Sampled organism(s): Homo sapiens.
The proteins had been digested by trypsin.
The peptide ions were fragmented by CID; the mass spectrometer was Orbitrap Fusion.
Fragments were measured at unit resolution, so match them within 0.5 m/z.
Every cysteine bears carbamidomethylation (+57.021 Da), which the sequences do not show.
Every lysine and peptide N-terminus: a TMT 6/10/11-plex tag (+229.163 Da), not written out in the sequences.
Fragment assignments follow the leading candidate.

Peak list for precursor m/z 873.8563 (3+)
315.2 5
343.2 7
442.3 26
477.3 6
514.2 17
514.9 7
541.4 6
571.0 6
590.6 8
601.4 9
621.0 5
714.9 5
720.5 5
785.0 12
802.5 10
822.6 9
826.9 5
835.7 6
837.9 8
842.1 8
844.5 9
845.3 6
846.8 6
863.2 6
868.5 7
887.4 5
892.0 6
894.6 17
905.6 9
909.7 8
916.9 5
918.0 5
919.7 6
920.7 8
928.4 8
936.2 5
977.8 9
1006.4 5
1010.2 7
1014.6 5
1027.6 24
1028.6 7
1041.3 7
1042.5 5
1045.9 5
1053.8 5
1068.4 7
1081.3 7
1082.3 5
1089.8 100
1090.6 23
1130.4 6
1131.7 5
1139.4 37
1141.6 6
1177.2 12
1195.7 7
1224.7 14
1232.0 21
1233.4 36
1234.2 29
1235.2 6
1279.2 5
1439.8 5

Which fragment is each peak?
601.4: y4, 928.4: y7, 1439.8: y12, 720.5: y12++, 863.2: y15++, 1089.8: y19++, 1139.4: y20++, 343.2: b1, 442.3: b2, 1010.2: b17++, 1224.7: y10-NH3, 894.6: b15-H2O++, 315.2: a1

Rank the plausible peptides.
IVPLENGEVVVSLINGRPGAK
How sure: firm

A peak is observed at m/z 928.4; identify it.
The ion observed at m/z 928.4 is y7. It represents the last 7 residues (NGRPGAK), charge 1+.